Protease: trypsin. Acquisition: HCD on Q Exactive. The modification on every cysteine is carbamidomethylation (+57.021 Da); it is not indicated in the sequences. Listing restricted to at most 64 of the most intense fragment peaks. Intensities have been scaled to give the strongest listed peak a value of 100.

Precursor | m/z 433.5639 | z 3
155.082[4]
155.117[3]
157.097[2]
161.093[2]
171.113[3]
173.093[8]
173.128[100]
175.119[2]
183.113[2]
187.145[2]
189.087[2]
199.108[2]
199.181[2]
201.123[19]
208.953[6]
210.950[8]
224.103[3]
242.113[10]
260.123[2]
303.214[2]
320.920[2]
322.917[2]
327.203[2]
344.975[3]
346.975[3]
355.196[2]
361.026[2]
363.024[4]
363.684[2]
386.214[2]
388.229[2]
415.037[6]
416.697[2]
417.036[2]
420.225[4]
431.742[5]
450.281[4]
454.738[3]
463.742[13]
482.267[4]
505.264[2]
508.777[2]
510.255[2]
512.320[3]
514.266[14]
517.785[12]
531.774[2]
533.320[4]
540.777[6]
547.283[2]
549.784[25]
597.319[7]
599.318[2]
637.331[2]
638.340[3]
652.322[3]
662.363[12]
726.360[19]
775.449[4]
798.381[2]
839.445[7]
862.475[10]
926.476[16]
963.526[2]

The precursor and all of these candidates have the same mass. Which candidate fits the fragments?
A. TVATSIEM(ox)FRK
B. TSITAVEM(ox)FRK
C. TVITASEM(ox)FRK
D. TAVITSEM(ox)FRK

It's A: TVATSIEM(ox)FRK. Matches among the b and y ions: 13 for A, 7 for B, 8 for C and 8 for D.

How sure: 0.99
Explained peaks: 155.082 is int AT-H2O; 161.093 is int TS-CO; 171.113 is int VA; 173.093 is int AT; 173.128 is a2+; 183.113 is b2-H2O+; 189.087 is int TS; 201.123 is b2+; 242.113 is int ATS-H2O; 260.123 is int ATS; 303.214 is y2+; 355.196 is b4-H2O+; 363.684 is y5++; 388.229 is y6-CH4SO++; 420.225 is y6++; 431.742 is y7-CH4SO++; 450.281 is y3+; 454.738 is y7-H2O++; 463.742 is y7++; 482.267 is y8-CH4SO++; 505.264 is y8-H2O++; 514.266 is y8++; 517.785 is y9-CH4SO++; 533.320 is y4-CH4SO+; 540.777 is y9-H2O++; 549.784 is y9++; 597.319 is y4+; 599.318 is y10++; 662.363 is y5-CH4SO+; 726.360 is y5+; 775.449 is y6-CH4SO+; 839.445 is y6+; 862.475 is y7-CH4SO+; 926.476 is y7+; 963.526 is y8-CH4SO+